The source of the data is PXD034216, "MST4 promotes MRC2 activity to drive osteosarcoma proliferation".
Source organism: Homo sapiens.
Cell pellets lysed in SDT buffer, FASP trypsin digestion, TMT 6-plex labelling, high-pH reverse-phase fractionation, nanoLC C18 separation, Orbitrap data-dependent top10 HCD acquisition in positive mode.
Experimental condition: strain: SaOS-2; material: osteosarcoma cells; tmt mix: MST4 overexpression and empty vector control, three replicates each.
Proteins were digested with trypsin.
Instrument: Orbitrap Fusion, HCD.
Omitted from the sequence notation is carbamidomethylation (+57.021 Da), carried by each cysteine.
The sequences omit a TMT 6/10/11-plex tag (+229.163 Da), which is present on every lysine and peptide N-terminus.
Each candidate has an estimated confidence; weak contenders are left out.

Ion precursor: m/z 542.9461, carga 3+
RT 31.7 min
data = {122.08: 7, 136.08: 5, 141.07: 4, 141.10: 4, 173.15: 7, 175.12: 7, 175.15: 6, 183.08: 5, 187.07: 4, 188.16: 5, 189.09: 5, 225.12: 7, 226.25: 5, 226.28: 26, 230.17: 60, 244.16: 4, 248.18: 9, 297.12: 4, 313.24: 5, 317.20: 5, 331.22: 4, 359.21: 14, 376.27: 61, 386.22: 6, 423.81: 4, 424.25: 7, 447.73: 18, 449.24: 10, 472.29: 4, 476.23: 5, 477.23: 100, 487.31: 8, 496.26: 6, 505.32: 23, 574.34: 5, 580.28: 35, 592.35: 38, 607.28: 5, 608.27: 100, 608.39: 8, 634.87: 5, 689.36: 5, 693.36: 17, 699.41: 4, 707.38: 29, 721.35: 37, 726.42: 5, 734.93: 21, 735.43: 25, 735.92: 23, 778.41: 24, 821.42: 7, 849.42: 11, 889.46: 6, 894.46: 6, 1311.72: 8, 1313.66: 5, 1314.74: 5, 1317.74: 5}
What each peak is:
- 608.27: b3
- 477.23: b2
- 376.27: y1
- 230.17: tag ion
- 592.35: y3
- 721.35: b4
- 580.28: a3
- 707.38: y4
- 778.41: y5
- 505.32: y2
- 693.36: a4
- 849.42: b5
- 449.24: a2
- 487.31: y2-H2O
- 821.42: a5
- 317.20: b1
- 689.36: y4-H2O
- 574.34: y3-H2O
- 187.07: AD internal
- 244.16: y2-H2O++
Putative peptide: SCMLQADSEK
P(correct): 0.99
Modifications: only the fixed ones
Molecular formula: C61[13C]8H117N15[15N]2O23S2
Monoisotopic mass: 1625.8159 Da
Precursor mass error: +0.4 ppm
Bond coverage: 9 of 9
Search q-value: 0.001